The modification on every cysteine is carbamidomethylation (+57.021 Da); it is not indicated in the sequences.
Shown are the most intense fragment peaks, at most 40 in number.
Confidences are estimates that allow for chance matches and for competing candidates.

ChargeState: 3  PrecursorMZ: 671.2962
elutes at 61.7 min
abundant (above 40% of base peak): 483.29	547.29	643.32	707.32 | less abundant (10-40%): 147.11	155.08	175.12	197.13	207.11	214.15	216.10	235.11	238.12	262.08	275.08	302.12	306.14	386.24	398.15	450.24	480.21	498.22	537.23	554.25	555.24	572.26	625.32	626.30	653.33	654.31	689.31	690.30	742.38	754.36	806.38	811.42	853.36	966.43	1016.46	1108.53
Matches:
#1 QLDGTGVTCNCVCPGM[+15.9949]VK: probable
Theoretical neutral mass: 2010.8631 Da
Bond coverage: 7 of 17
Organism: Mytilus edulis
Order not shown by the fragments: Q1-G6, V7-N10, G15-V17
Annotated peaks: {"147.11": "y1 +K", "450.24": "y4 +GM[+15.9949]V", "547.29": "y5 +P", "707.32": "y6 +C", "806.38": "y7 +V", "966.43": "y8 +C", "572.26": "b6", "386.24": "y4-64", "483.29": "y5-64", "643.32": "y6-64", "690.30": "y6-17", "1016.46": "y9-64", "498.22": "b5-17", "554.25": "b6-18", "555.24": "b6-17", "653.33": "b7-18", "654.31": "b7-17", "754.36": "b8-18", "214.15": "a2", "155.08": "int(PG)", "216.10": "int(GTG)", "262.08": "int(TC)", "275.08": "int(CN)", "302.12": "int(PGM[+15.9949])"}

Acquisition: The origin of the sample is Mytilus edulis. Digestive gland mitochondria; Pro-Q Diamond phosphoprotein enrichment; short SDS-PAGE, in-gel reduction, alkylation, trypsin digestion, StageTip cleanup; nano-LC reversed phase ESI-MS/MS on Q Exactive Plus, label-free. Sample conditions: material: digestive gland mitochondria; extract: phosphoprotein enrichment; treatment: hypoxia-reoxygenation (10 min anoxia, 15 min reoxygenation). The digest was prepared with trypsin.